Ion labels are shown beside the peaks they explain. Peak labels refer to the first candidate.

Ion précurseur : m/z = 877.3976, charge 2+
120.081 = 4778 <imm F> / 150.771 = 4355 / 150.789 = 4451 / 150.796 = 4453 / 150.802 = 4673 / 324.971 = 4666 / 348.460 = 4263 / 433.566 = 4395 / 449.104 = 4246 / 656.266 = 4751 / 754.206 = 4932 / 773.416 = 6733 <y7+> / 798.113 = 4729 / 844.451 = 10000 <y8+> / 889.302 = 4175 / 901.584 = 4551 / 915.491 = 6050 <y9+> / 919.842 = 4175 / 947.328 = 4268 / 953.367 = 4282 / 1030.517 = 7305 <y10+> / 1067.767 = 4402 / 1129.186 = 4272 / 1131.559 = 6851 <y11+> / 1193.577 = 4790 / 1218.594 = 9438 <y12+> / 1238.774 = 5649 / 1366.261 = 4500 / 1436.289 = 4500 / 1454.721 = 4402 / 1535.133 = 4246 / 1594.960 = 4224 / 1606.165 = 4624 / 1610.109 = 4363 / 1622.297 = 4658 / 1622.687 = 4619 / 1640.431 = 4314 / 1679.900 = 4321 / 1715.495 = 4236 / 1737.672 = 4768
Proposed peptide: DTGDFSTDAAAADDLIR
Certainty: probable
Alternative assignments: none close
Mods: none
Formula: C72H112N20O31
Calculated mass: 1752.7802 Da
Matched intensity: 26%
Cleavages seen: 6 of 16
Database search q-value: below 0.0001
Neutral mass: 1752.781 Da

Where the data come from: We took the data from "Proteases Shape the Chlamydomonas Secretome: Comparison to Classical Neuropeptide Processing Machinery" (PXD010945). Sample origin: Chlamydomonas reinhardtii. Enzyme used for proteolysis: trypsin. The mass spectrometer was Orbitrap Fusion.